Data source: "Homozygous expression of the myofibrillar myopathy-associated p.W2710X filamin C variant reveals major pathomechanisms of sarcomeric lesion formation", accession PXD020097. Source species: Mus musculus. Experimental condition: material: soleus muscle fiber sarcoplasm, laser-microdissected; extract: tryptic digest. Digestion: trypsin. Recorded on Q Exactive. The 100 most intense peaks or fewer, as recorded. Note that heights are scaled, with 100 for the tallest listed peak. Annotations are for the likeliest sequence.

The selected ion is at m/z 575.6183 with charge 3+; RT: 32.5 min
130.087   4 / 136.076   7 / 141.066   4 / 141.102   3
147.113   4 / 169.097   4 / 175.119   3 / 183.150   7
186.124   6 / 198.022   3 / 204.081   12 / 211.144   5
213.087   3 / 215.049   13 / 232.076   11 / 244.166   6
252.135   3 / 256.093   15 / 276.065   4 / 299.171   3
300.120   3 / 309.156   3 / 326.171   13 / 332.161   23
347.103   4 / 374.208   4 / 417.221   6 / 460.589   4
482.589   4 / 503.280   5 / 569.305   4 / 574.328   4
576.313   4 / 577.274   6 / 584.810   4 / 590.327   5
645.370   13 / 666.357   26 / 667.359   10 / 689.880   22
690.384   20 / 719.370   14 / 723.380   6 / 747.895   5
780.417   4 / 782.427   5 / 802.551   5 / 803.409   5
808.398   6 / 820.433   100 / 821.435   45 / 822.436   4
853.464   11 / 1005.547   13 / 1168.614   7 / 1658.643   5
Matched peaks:
147.113	y1 +K
244.166	y2 +P
569.305	y5 +PNN
666.357	y6 +P
723.380	y7 +G
820.433	y8 +P
1005.547	y9 +K(+57.02)
503.280	y9++
1168.614	y10 +Y
584.810	y10++
689.880	y12++ +PI
232.076	b2 +AC(+57.02)
347.103	b3 +D
130.087	y1-NH3
803.409	y8-NH3
204.081	a2
183.150	internal PI-CO
211.144	internal PI
213.087	internal DP
252.135	internal PGP
276.065	internal C(+57.02)D
309.156	internal PPN
326.171	internal DPI
374.208	internal PIY
577.274	internal PGPPNN
136.076	imm Y
667.359	y6 13C
690.384	y12++ 13C
821.435	y8 13C
822.436	y8 13C2
Best match: AC(+57.02)DPIYK(+57.02)PGPPNNPK
Confidence: 90%
Also possible: none
Elemental formula: C76H117N21O23S | Monoisotopic mass: 1723.8352 Da | Share of listed intensity explained: 67% | Observed mass: 1723.833 Da